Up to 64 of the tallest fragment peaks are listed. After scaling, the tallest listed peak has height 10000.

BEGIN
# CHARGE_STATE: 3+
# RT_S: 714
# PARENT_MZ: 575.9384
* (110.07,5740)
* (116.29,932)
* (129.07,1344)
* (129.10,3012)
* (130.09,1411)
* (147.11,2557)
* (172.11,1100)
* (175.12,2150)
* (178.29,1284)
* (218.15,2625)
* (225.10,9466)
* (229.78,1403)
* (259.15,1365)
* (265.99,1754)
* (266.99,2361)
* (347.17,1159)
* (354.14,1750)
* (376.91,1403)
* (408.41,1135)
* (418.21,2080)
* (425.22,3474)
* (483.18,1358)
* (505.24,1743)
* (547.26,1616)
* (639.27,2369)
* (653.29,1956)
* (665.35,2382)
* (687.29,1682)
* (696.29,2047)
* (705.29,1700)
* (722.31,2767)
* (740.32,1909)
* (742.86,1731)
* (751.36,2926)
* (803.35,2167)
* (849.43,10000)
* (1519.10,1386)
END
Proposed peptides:
#1 SHEEGVTHPSSSSSVAK | 99%
Mods: none
Elemental formula: C70H112N22O29
Calculated mass: 1724.7966 Da
Error: -1.8 ppm
Matched intensity: 66%
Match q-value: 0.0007
Neutral mass: 1724.793 Da
Stretches of unproven order: S1-H2, G5-V6, P9-S10
Peak identities: imm H at 110.07; y1-H2O at 129.10; y1-NH3 at 130.09; y1 at 147.11; y2 at 218.15; b2 at 225.10; b3 at 354.14; y9^2+ at 425.22; b4 at 483.18; b6 at 639.27; y7 at 665.35; b14-H2O^2+ at 696.29; b14^2+ at 705.29; b7-H2O at 722.31; b7 at 740.32; y15-NH3^2+ at 742.86; y15^2+ at 751.36; y9 at 849.43

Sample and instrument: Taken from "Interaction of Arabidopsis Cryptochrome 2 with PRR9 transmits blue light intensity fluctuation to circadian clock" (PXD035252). The sample was obtained from Arabidopsis thaliana. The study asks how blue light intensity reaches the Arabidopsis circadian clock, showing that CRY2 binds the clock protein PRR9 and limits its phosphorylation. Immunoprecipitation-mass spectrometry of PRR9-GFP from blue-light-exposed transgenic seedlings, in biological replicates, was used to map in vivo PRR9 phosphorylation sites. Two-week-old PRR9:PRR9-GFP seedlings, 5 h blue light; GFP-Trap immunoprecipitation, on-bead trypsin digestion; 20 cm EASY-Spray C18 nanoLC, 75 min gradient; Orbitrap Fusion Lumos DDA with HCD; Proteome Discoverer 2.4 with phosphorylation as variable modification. Recorded for this sample: genotype: PRR9:PRR9-GFP transgenic; material: seedlings; treatment: blue light 40 µmol m-2 s-1; time: 5 h blue light from ZT0 (ZT5); medium: MS medium with 3% sucrose; extract: GFP-Trap immunoprecipitation of PRR9-GFP, on-bead trypsin digest. The sample was digested using trypsin. Data were collected with HCD fragmentation on Orbitrap Fusion Lumos.